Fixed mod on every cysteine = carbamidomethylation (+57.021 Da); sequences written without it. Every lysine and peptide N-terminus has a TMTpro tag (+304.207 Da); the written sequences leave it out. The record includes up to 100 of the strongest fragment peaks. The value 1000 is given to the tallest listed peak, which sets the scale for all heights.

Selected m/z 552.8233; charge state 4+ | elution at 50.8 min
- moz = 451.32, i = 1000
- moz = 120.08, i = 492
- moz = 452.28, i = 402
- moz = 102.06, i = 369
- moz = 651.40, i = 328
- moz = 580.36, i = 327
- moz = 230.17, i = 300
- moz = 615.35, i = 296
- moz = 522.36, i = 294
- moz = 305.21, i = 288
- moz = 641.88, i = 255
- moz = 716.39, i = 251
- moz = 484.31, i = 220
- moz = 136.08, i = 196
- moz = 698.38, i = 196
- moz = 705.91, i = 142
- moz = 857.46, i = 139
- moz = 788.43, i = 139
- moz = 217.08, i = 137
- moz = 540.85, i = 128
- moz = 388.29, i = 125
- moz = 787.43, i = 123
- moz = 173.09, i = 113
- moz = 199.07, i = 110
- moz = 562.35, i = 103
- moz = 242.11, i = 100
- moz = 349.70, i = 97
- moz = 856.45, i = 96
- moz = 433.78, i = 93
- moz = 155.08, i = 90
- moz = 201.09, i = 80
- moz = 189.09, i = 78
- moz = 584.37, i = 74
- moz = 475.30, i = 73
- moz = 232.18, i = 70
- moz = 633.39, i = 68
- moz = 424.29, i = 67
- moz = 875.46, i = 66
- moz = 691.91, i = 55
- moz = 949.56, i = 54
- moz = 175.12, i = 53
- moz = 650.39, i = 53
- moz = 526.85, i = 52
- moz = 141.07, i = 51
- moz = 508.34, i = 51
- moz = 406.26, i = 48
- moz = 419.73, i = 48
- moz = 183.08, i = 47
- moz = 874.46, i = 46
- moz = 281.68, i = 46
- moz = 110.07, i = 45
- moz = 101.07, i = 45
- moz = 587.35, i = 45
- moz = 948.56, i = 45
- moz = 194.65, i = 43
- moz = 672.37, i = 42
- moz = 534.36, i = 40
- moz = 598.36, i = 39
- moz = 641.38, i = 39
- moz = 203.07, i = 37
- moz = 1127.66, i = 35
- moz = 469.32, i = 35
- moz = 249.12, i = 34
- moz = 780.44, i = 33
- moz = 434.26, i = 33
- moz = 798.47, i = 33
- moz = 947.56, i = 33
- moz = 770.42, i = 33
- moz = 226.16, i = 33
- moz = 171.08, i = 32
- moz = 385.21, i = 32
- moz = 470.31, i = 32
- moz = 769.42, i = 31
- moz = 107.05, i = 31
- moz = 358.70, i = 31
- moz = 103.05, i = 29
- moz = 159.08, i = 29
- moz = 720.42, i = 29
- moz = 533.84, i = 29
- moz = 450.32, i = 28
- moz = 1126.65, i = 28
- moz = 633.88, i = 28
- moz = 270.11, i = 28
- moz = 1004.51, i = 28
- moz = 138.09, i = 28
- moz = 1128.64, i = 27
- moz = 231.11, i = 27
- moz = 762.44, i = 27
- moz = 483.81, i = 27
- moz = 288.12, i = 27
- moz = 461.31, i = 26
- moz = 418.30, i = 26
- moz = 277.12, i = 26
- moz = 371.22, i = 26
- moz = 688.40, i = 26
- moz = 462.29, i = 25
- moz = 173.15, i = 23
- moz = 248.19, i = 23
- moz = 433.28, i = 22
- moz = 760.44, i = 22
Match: EKTLSDQFEAK
Confidence in the match: very strong
Also possible: none found
PTMs: only the fixed ones
Elemental formula: C80[13C]21H165N17[15N]6O30
Theoretical neutral mass: 2207.2619 Da
Bonds covered: 10 of 10
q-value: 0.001
Observed mass: 2207.264 Da
Residues whose order the peaks leave open: none
Identified fragments: imm(Q) (101.07), imm(E) (102.06), imm(F) (120.08), y1^2 (226.16), tag ion (305.21), a1 (406.26), b2^2 (433.78), b1 (434.26), y1 (451.32), b3-H2O^2 (475.30), b3^2 (484.31), y2 (522.36), b4^2 (540.85), b5^2 (584.37), y3-H2O (633.39), b6^2 (641.88), y3 (651.40), b7^2 (705.91), y4 (798.47)
Probably co-isolated: FYTASEAEK, charge 3, m/z 551.97; its peaks: y2 (580.36), b2 (615.35), b3 (716.39), y4 (780.44), b4 (787.43), b5 (874.46)

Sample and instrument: The sample is from Arabidopsis thaliana. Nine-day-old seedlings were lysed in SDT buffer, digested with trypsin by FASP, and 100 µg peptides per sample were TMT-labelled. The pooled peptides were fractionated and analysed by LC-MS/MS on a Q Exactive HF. Experimental condition: material: seedlings; medium: MS solid medium. The sample was digested using trypsin. Fragment spectra were generated by HCD and measured on Q Exactive HF.